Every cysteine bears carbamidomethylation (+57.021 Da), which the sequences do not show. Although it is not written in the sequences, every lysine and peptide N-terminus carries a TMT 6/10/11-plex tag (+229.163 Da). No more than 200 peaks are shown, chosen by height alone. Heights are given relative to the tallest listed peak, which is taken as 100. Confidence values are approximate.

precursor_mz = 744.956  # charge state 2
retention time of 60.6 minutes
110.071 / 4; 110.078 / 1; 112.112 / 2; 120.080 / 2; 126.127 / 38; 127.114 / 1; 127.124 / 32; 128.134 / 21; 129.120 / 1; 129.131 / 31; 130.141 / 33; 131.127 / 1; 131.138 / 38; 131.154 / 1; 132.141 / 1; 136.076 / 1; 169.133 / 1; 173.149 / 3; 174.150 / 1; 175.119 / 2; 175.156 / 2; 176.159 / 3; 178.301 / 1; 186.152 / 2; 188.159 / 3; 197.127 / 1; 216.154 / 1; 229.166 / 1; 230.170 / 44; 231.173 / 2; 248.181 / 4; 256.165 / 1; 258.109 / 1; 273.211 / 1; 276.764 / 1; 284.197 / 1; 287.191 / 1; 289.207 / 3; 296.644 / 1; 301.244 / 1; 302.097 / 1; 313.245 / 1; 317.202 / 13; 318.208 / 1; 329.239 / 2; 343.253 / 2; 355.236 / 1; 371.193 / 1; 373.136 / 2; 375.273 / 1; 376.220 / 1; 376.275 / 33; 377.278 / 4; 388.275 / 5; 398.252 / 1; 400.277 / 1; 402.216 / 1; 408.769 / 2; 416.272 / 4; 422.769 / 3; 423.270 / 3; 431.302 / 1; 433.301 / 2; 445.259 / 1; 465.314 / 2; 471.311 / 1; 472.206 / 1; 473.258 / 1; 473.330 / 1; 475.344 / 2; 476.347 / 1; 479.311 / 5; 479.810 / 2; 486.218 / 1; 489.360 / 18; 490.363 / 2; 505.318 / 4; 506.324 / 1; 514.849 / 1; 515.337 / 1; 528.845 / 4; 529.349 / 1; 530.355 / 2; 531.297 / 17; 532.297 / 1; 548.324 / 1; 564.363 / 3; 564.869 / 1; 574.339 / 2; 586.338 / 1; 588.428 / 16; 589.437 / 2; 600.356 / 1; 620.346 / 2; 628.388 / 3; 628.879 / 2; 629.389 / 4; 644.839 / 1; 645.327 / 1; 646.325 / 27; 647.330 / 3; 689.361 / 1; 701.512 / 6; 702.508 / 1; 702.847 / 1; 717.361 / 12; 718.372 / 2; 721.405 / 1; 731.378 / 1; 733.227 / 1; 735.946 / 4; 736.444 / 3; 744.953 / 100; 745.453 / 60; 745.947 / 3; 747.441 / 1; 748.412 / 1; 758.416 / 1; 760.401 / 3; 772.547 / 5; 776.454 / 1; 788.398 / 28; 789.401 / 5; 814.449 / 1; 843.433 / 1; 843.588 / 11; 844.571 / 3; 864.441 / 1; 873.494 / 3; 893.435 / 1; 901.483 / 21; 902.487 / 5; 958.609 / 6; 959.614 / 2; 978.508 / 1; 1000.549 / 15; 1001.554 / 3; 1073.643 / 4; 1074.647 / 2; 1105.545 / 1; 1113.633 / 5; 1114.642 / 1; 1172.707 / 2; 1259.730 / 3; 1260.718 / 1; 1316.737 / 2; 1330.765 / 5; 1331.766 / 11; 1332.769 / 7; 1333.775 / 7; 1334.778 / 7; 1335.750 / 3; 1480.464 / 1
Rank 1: SVDDAAIVIK
ID confidence: secure, 99%
Modifications: only the fixed ones; Calculated monoisotopic mass: 1487.8965 Da; Precursor neutral mass: 1487.897 Da; Specificity: one end was not made by the enzyme; Order not shown by the fragments: none
Peak labels: 126.13 -> reporter ion | 127.12 -> reporter ion | 128.13 -> reporter ion | 129.13 -> reporter ion | 130.14 -> reporter ion | 131.14 -> reporter ion | 132.14 -> reporter ion isotope | 230.17 -> cleaved tag | 231.17 -> cleaved tag isotope | 256.17 -> int AAI | 258.11 -> int DAA | 284.20 -> int AIV | 289.21 -> a1 | 302.10 -> int DDA | 317.20 -> b1 | 318.21 -> b1 isotope | 355.24 -> int AAIV | 371.19 -> int DAAI | 373.14 -> int DDAA | 376.28 -> y1 | 377.28 -> y1 isotope | 388.28 -> a2 | 416.27 -> b2 | 489.36 -> y2 | 490.36 -> y2 isotope | 531.30 -> b3 | 532.30 -> b3 isotope | 588.43 -> y3 | 589.44 -> y3 isotope | 646.33 -> b4 | 647.33 -> b4 isotope | 701.51 -> y4 | 717.36 -> b5 | 735.95 -> p-18^2+ | 736.44 -> p-18^2+ isotope | 744.95 -> p^2+ | 745.45 -> p^2+ isotope | 760.40 -> a6 | 772.55 -> y5 | 788.40 -> b6 | 789.40 -> b6 isotope | 843.59 -> y6 | 901.48 -> b7 | 902.49 -> b7 isotope | 958.61 -> y7 | 959.61 -> y7 isotope | 1000.55 -> b8 | 1001.55 -> b8 isotope | 1073.64 -> y8 | 1074.65 -> y8 isotope | 1113.63 -> b9 | 1114.64 -> b9 isotope | 1172.71 -> y9

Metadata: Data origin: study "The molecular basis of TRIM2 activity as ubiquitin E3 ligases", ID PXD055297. Species in the dataset: Homo sapiens and Mus musculus. Sample details: method: TMT isobaric labelling, high pH reversed-phase fractionation, nanoLC-MS/MS DDA; fraction: fraction 11. The protease used was trypsin. Tandem mass spectra were obtained by HCD.